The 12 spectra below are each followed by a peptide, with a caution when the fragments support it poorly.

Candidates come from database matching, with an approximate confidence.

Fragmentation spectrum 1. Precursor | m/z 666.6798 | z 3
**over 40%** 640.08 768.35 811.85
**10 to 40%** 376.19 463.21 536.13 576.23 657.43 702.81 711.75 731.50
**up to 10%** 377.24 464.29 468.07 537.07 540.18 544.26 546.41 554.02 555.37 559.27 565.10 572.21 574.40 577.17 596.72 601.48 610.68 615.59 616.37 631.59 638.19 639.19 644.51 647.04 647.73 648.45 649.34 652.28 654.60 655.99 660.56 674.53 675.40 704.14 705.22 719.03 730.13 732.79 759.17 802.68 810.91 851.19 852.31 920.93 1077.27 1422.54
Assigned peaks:
* 376.19 = y1+
* 463.21 = y2+
* 576.23 = y3+
* 574.40 = y8++
* 647.73 = y9++
* 704.14 = b4+
* 851.19 = b5+
* 647.04 = b9++
* 1422.54 = b10+
* 711.75 = b10++
* 768.35 = b11++
* 811.85 = b12++
* 638.19 = b9-H2O++
* 702.81 = b10-H2O++
* 802.68 = b12-H2O++
* 660.56 = prec-H2O+++
* 377.24 = y1+ isotope
* 464.29 = y2+ isotope
* 577.17 = y3+ isotope
* 852.31 = b5+ isotope
Likeliest peptide: [+229.1629]-NSLC[+57.0215]FPEDTEISK[+229.1629] - 0.99

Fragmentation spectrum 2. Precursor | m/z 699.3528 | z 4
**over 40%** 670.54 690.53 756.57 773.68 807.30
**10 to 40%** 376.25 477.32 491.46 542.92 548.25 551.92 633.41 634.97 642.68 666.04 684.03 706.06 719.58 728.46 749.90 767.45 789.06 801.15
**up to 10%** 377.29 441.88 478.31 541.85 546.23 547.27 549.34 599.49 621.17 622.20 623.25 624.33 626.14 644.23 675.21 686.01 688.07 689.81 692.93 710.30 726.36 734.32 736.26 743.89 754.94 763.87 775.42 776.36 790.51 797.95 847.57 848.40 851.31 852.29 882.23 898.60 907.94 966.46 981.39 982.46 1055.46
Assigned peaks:
* 376.25 = y1+
* 477.32 = y2+
* 548.25 = y3+
* 734.32 = y5+
* 551.92 = y9++
* 728.46 = y12++
* 763.87 = y13++
* 981.39 = b8+
* 491.46 = b8++
* 634.97 = b11++
* 670.54 = b12++
* 706.06 = b13++
* 756.57 = b14++
* 754.94 = y13-H2O++
* 797.95 = b15-H3PO4++
* 377.29 = y1+ isotope
* 478.31 = y2+ isotope
* 549.34 = y3+ isotope
* 982.46 = b8+ isotope
Likeliest peptide: [+229.1629]-QADVPAAVTDAAATT[+79.9663]PAAEDAATK[+229.1629] - 0.80; or [+229.1629]-QADVPAAVTDAAAT[+79.9663]TPAAEDAATK[+229.1629] - 0.10
The doubt is over which residue is modified.

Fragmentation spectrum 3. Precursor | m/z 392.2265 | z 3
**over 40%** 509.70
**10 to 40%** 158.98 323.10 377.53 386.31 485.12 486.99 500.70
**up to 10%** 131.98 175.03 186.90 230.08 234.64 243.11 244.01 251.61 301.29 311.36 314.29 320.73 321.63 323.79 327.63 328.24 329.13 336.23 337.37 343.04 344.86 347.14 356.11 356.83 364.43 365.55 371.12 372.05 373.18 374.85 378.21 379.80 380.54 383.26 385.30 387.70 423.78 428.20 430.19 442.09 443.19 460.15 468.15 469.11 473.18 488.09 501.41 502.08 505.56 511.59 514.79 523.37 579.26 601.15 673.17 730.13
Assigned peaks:
* 175.03 = y1+
* 502.08 = y4+
* 251.61 = y4++
* 423.78 = y7++
* 329.13 = b1+
* 430.19 = b2+
* 486.99 = b3+
* 673.17 = b4+
* 500.70 = b7++
* 428.20 = y3-NH3+
* 485.12 = y4-NH3+
* 386.31 = prec-H2O+++
* 158.98 = imm W
* 488.09 = b3+ isotope
Likeliest peptide: [+229.1629]-VTGWGNRR - 0.99

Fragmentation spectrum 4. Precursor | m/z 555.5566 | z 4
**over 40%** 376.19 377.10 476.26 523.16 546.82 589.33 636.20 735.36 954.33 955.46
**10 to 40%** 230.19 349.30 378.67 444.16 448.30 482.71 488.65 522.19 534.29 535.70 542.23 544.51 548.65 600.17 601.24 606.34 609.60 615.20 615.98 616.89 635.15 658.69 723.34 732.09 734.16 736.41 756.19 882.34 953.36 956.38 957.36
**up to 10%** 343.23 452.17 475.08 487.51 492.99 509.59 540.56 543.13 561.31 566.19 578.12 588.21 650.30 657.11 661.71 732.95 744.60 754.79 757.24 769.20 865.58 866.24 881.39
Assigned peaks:
* 376.19 = y1+
* 658.69 = y10++
* 343.23 = b1+
* 600.17 = b3+
* 657.11 = b4+
* 756.19 = b5+
* 566.19 = b8++
* 757.24 = b5+ isotope
Likeliest peptide: [+229.1629]-IQEGVFDINNEANGIK[+229.1629] - 0.99

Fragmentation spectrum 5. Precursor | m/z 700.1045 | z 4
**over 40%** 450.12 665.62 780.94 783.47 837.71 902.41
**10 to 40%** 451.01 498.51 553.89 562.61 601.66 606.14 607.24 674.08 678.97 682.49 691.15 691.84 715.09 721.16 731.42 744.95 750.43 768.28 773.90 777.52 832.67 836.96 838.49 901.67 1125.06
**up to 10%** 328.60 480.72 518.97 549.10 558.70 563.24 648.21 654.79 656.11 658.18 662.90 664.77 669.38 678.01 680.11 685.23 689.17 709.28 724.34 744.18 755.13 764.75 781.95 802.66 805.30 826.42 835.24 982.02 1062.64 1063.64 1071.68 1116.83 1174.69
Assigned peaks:
* 450.12 = y3+
* 549.10 = y4+
* 606.14 = y5+
* 721.16 = y6+
* 835.24 = y7+
* 558.70 = y13+++
* 601.66 = y14+++
* 682.49 = y16+++
* 1071.68 = y17++
* 656.11 = b4+
* 724.34 = b10++
* 780.94 = b11++
* 982.02 = b14++
* 1125.06 = b17++
* 1174.69 = b18++
* 562.61 = y9++ or b8++
* 837.71 = b12++ or y13++
* 901.67 = y14++ or b13++
* 451.01 = y3+ isotope
* 607.24 = y5+ isotope
Likeliest peptide: [+229.1629]-VQQAPIEEHWIIEC[+57.0215]NDGVFQR - 0.99

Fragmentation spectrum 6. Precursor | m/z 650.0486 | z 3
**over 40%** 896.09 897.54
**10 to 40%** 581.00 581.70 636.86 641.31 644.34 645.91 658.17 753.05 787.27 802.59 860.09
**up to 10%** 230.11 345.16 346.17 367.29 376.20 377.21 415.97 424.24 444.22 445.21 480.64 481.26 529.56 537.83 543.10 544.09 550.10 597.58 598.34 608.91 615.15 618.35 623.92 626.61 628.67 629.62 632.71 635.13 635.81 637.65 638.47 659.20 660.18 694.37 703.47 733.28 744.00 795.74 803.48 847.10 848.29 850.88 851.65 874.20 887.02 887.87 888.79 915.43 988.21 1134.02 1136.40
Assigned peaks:
* 376.20 = y1+
* 367.29 = y2++
* 424.24 = y3++
* 537.83 = y5++
* 581.70 = y6++
* 645.91 = y7++
* 703.47 = y8++
* 753.05 = y9++
* 802.59 = y10++
* 345.16 = b1+
* 444.22 = b2+
* 543.10 = b3+
* 658.17 = b4+
* 787.27 = b5+
* 988.21 = b7+
* 636.86 = y7-H2O++
* 644.34 = prec-H2O+++
* 377.21 = y1+ isotope
* 445.21 = b2+ isotope
* 544.09 = b3+ isotope
* 659.20 = b4+ isotope
Likeliest peptide: [+229.1629]-DVVDESNINK[+229.1629]K[+229.1629] - 0.99

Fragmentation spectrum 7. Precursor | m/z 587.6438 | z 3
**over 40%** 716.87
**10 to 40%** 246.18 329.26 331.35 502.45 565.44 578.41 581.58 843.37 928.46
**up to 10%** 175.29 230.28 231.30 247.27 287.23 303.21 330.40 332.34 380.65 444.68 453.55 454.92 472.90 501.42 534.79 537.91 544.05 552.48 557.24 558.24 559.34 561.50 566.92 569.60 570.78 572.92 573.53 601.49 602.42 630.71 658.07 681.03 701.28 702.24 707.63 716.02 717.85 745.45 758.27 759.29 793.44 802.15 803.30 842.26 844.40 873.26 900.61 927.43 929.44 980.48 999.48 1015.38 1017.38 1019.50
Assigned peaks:
* 175.29 = y1+
* 329.26 = y3+
* 558.24 = y6+
* 758.27 = y8+
* 873.26 = y9+
* 552.48 = y11++
* 537.91 = b6++
* 602.42 = b7++
* 716.87 = b10++
* 745.45 = b11++
* 581.58 = prec-H2O+++
* 559.34 = y6+ isotope
* 759.29 = y8+ isotope
Likeliest peptide: [+229.1629]-K[+229.1629]ATEDAEGGDGPR - 0.99

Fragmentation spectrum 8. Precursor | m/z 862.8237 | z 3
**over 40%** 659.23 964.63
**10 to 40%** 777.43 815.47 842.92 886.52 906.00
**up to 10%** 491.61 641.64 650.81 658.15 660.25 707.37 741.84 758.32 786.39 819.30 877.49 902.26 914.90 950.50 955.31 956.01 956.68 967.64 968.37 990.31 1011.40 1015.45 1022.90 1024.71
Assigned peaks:
* 659.23 = y4+
* 758.32 = y5+
* 815.47 = y6+
* 902.26 = y7+
* 707.37 = b11++
* 786.39 = b13++
* 842.92 = b14++
* 886.52 = b15++
* 964.63 = b17++
* 950.50 = b7-H2O+
* 641.64 = b10-H2O++
* 741.84 = b12-H2O++
* 777.43 = b13-H2O++
* 906.00 = b16-H2O++
* 660.25 = y4+ isotope
Likeliest peptide: [+229.1629]-IGNILDLC[+57.0215]TALSALSGVPADK[+229.1629] - 0.90

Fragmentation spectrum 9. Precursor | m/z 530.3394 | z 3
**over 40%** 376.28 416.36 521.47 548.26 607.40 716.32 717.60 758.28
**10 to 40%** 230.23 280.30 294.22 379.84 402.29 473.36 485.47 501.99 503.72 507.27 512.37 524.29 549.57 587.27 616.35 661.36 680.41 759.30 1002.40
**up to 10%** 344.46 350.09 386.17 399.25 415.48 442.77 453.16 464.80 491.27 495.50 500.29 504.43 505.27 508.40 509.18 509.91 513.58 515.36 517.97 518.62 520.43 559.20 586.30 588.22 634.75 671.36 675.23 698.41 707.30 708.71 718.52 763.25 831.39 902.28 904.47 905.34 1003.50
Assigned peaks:
* 376.28 = y1+
* 491.27 = y2+
* 548.26 = y3+
* 661.36 = y4+
* 758.28 = y5+
* 379.84 = y5++
* 905.34 = y6+
* 453.16 = y6++
* 1002.40 = y7+
* 501.99 = y7++
* 587.27 = b1+
* 294.22 = b1++
* 831.39 = b3+
* 416.36 = b3++
* 464.80 = b4++
* 521.47 = b5++
* 549.57 = b6++
* 607.40 = b7++
* 512.37 = b5-H2O++
* 524.29 = prec-H2O+++
* 588.22 = b1+ isotope
* 759.30 = y5+ isotope
* 1003.50 = y7+ isotope
Likeliest peptide: [+229.1629]-K[+229.1629]PFPIGDK[+229.1629] - 0.99

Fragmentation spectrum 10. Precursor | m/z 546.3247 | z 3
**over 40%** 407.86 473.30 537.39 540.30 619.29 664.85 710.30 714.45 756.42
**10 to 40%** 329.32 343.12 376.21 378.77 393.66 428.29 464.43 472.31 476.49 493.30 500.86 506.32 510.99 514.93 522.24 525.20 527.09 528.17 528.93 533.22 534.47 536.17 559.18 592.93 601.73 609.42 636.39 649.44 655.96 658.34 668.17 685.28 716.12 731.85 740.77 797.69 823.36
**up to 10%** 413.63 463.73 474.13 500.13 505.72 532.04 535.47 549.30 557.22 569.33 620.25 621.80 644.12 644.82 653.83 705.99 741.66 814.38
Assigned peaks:
* 522.24 = y4+
* 609.42 = y5+
* 710.30 = y6+
* 823.36 = y7+
* 685.28 = b4+
* 814.38 = b5+
* 407.86 = b5++
* 464.43 = b6++
* 514.93 = b7++
* 601.73 = b9++
* 658.34 = b10++
* 731.85 = b11++
* 549.30 = b8-H2O++
* 540.30 = prec-H2O+++
Likeliest peptide: [+229.1629]-RLSVELTSSLFR - 0.99

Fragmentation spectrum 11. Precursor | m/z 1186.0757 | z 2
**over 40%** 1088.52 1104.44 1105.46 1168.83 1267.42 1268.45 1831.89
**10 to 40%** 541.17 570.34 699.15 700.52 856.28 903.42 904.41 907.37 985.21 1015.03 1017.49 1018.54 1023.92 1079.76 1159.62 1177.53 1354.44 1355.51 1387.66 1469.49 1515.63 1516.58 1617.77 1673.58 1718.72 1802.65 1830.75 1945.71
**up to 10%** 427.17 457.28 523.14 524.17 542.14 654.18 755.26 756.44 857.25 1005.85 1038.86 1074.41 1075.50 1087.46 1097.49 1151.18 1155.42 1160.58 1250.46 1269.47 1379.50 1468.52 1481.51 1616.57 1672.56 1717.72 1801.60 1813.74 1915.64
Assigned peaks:
* 427.17 = y3+
* 541.17 = y4+
* 654.18 = y5+
* 755.26 = y6+
* 856.28 = y7+
* 985.21 = y8+
* 1267.42 = y11+
* 1354.44 = y12+
* 1468.52 = y13+
* 1672.56 = y15+
* 1801.60 = y16+
* 457.28 = b2+
* 570.34 = b3+
* 699.15 = b4+
* 903.42 = b6+
* 1017.49 = b7+
* 1104.44 = b8+
* 1515.63 = b12+
* 1616.57 = b13+
* 1717.72 = b14+
* 1830.75 = b15+
* 523.14 = y4-H2O+
* 1250.46 = y11-NH3+
* 1087.46 = b8-NH3+
* 1813.74 = b15-NH3+
* 857.25 = y7+ isotope
Likeliest peptide: [+229.1629]-NLIEGFNSPGQETTLNTFC[+57.0215] - 0.99

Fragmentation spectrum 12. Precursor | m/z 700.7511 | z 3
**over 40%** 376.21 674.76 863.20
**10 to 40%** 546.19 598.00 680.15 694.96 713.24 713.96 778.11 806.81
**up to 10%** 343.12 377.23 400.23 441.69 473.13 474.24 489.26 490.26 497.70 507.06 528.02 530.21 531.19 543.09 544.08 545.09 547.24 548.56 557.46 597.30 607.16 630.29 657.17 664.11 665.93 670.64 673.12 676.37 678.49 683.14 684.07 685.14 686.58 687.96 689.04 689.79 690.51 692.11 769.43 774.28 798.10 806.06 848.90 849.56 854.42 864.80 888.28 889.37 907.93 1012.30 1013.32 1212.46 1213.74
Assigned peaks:
* 376.21 = y1+
* 489.26 = y2+
* 546.19 = y3+
* 774.28 = y5+
* 888.28 = y6+
* 1012.30 = b8+
* 1212.46 = b10+
* 713.24 = b12++
* 778.11 = b13++
* 806.81 = b14++
* 863.20 = b15++
* 657.17 = y4-H2O+
* 598.00 = b10-H2O++
* 694.96 = prec-H2O+++
* 377.23 = y1+ isotope
* 490.26 = y2+ isotope
* 547.24 = y3+ isotope
* 889.37 = y6+ isotope
Likeliest peptide: [+229.1629]-VLGGNQTLTVNVEGIK[+229.1629] - 0.90

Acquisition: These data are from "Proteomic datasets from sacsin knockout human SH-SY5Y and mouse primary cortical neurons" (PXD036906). Material from Mus musculus was analysed. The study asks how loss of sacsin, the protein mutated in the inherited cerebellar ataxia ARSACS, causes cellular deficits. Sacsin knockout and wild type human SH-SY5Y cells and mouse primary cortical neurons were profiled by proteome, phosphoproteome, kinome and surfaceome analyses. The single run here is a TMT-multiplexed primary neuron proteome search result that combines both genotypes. The digesting enzyme was trypsin. Peptides were fragmented with CID. Fragment m/z values are accurate only to about 0.5.